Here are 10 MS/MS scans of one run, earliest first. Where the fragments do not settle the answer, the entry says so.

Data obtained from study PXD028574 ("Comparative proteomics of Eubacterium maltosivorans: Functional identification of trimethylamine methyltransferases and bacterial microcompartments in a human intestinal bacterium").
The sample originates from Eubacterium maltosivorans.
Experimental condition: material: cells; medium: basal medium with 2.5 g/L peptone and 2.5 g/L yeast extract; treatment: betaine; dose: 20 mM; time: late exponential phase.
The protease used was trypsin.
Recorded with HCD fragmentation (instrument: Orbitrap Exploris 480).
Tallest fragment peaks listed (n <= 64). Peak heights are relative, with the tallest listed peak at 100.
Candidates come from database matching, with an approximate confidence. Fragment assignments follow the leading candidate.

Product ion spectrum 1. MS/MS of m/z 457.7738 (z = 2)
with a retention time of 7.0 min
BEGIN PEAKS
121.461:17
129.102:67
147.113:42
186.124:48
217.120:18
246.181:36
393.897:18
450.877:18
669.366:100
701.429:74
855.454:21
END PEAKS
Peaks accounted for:
147.113 y1 +K
246.181 y2 +V
701.429 y6
669.366 b6
129.102 y1-H2O
186.124 a2
Top hit: NVGRIEVK
Estimated confidence: 80%
Not ruled out: something else (20%)

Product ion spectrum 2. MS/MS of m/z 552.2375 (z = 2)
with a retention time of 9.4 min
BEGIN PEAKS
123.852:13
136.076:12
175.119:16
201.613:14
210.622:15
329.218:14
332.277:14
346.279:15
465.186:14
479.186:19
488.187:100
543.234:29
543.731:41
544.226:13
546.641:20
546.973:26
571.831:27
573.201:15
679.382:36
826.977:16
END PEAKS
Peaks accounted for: nothing assigned
Top hit: unknown

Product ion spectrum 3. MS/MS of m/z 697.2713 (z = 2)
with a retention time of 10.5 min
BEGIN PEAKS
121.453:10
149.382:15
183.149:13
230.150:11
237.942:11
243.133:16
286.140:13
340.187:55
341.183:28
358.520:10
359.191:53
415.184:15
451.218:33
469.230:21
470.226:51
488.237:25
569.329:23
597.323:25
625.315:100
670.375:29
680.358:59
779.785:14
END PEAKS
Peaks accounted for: nothing assigned
Top hit: unidentified

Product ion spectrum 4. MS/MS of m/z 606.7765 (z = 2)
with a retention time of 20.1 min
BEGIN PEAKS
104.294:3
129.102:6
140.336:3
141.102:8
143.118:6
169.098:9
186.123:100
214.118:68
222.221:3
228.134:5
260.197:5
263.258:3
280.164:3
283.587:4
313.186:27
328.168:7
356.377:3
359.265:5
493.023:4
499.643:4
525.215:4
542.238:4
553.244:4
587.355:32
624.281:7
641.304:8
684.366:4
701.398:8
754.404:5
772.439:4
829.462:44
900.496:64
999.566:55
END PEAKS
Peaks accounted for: nothing assigned
Top hit: not identified
A peptide near this m/z would explain some peaks: NVVAGANPMVLK, charge 2, m/z 606.84; its peaks: b2 214.118, y2 260.197, b3 313.186, y3 359.265, y5 587.355, y6 701.398, y7 772.439, y8 829.462, y9 900.496, y10 999.566

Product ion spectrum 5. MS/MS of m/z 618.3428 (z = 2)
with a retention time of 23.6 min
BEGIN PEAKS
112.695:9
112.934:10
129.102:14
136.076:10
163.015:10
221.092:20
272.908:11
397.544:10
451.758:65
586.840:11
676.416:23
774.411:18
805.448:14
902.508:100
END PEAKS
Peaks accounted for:
676.416 y5
805.448 y6 +E
902.508 y7 +P
451.758 y7²⁺
221.092 b2 +YG
129.102 y1-H2O
136.076 immonium Y
Top hit: YGIPEYRLPK
Estimated confidence: 90%

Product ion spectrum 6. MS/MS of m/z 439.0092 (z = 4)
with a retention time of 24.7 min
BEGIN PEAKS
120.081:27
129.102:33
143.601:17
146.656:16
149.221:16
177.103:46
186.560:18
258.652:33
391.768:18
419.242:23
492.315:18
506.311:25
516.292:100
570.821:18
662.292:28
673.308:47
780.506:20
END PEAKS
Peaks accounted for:
662.292 y5
129.102 b2²⁺ +KK
391.768 b7²⁺
Top hit: KKLEAIVPVINNQMR
Estimated confidence: 40%
Not ruled out: something else (60%)

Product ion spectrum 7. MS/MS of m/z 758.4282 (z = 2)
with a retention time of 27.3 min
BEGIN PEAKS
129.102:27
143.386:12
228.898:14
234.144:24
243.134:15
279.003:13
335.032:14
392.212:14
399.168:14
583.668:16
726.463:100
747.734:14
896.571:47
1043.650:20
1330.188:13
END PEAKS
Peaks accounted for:
726.463 y6
896.571 y8 +GI
1043.650 y9 +F
243.134 b2 +IE
Top hit: IETEFGIPIVNKR
Estimated confidence: 90%

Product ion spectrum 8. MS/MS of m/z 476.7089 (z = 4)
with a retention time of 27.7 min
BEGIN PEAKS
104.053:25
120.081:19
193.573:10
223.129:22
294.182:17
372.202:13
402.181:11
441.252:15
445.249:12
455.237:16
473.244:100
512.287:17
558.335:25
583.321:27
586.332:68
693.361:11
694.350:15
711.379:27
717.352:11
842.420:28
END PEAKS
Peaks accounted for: nothing assigned
Top hit: unknown
A peptide near this m/z would explain some peaks: RTNTIMQAAFFK, charge 3, m/z 476.59; its peaks: y2 294.182, b3 372.202, y3 441.252, b4 473.244, y4 512.287, y5 583.321, b5 586.332, y6 711.379, y7 842.420

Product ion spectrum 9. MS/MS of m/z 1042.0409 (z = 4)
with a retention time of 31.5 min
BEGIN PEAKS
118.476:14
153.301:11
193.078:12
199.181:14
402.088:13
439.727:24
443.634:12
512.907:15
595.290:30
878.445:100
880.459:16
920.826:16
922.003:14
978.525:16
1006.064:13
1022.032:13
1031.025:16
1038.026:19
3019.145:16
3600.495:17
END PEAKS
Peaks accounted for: nothing assigned
Top hit: unidentified

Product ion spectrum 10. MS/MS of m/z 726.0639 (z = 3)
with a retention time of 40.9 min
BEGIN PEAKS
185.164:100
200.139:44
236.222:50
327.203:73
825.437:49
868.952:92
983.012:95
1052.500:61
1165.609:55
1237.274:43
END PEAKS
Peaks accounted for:
1165.609 y10
825.437 y15²⁺
868.952 y16²⁺ +S
327.203 b3 +IVN
185.164 a2
200.139 KA internal
Top hit: IVNISSVNALIGDKADMFIR
Estimated confidence: 90%